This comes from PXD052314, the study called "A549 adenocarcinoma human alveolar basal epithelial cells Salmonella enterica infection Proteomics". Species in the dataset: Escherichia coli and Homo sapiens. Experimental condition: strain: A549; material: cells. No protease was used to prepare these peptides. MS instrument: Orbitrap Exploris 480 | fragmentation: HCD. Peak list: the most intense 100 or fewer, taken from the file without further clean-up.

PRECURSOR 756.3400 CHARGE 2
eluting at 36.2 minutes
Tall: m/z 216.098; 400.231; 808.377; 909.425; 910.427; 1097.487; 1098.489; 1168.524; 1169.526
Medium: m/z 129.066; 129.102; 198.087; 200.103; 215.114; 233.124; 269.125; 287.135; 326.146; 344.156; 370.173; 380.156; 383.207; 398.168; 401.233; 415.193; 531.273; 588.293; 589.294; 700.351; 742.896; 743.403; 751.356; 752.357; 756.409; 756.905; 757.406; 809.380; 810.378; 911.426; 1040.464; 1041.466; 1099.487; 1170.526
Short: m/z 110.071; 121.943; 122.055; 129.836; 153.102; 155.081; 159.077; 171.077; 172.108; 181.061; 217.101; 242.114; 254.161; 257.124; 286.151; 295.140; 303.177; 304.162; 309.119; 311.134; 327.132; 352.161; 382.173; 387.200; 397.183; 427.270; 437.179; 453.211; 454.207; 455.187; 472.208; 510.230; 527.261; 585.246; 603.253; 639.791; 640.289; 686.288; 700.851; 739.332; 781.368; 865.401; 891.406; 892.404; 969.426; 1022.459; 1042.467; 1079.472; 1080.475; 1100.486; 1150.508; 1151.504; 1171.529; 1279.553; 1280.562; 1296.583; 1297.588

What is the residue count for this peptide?
Residues: 15.

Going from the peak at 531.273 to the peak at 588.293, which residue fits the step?
Delta = 57.020; match: glycine (G) (residue mass 57.021).

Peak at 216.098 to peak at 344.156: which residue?
The difference is 128.058, which corresponds to glutamine (Q), residue mass 128.059.

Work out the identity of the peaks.
303.177	y2
400.231	y3
531.273	y4
588.293	y5
751.356	y6
808.377	y7
909.425	y8
1040.464	y9
1097.487	y10
1168.524	y11
1296.583	y12
129.066	b2
216.098	b3
344.156	b4
415.193	b5
603.253	b7
286.151	y2-NH3
383.207	y3-NH3
891.406	y8-H2O
892.404	y8-NH3
1022.459	y9-H2O
1079.472	y10-H2O
1150.508	y11-H2O
1151.504	y11-NH3
1279.553	y12-NH3
639.791	y12-H2O(2+)
198.087	b3-H2O
326.146	b4-H2O
327.132	b4-NH3
397.183	b5-H2O
398.168	b5-NH3
454.207	b6-H2O
455.187	b6-NH3
585.246	b7-H2O
686.288	b8-H2O
387.200	a5
159.077	int. AS
172.108	int. QA-CO
200.103	int. QA
254.161	int. PR
257.124	int. QAG
269.125	int. ASQ-H2O
287.135	int. ASQ
217.101	b3 isotope
401.233	y3 isotope
589.294	y5 isotope
640.289	y12-H2O(2+) isotope
752.357	y6 isotope
809.380	y7 isotope
810.378	y7 2nd isotope
910.427	y8 isotope
911.426	y8 2nd isotope
1041.466	y9 isotope
1042.467	y9 2nd isotope
1080.475	y10-H2O isotope
1098.489	y10 isotope
1099.487	y10 2nd isotope
1100.486	y10 3rd isotope
1169.526	y11 isotope
1170.526	y11 2nd isotope
1171.529	y11 3rd isotope
1280.562	y12-NH3 isotope
1297.588	y12 isotope

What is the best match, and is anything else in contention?
1. GASQAGMTGYGMPRQ [very high]

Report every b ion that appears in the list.
b2, b3, b4, b5 and b7.

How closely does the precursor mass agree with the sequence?
The deviation from the calculated m/z of 756.3401 is -0.2 ppm.

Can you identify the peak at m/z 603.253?
m/z 603.253 is b7: the first 7 residues (GASQAGM), charge 1+.